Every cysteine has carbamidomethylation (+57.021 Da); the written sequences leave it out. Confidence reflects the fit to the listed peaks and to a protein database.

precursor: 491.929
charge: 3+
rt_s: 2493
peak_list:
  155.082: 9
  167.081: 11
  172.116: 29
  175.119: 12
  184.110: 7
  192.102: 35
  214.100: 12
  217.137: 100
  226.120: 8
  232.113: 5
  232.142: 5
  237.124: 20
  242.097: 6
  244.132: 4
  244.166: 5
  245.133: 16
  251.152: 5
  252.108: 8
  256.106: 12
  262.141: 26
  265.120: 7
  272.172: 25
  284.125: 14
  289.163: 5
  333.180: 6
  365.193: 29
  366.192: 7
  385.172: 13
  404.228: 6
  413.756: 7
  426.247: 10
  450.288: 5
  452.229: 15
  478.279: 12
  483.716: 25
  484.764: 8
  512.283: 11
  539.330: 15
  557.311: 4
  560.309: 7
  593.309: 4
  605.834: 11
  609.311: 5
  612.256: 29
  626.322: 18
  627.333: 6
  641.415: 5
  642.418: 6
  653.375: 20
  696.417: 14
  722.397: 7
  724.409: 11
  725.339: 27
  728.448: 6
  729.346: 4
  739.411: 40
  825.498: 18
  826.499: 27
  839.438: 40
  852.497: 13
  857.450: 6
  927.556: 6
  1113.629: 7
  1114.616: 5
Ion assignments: 244.166 = y2+; 641.415 = y5+; 728.448 = y6+; 825.498 = y7+; 265.120 = b2+; 237.124 = a2+
Leading candidate: YTPGETPSQIRPK, probable, 90%
Formula: C65H104N18O21; Theoretical neutral mass: 1472.7623 Da; Explained intensity: 7%; Neutral mass: 1472.765 Da

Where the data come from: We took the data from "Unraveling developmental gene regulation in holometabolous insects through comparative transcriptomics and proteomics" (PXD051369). The sample originates from Bombyx mori. Sample conditions: material: whole animal; time: pupa, day 3 post-pupation; stage: pupa. Digestion was done with trypsin. Mass spectrometer: Orbitrap Exploris 480. Fragmentation method: HCD.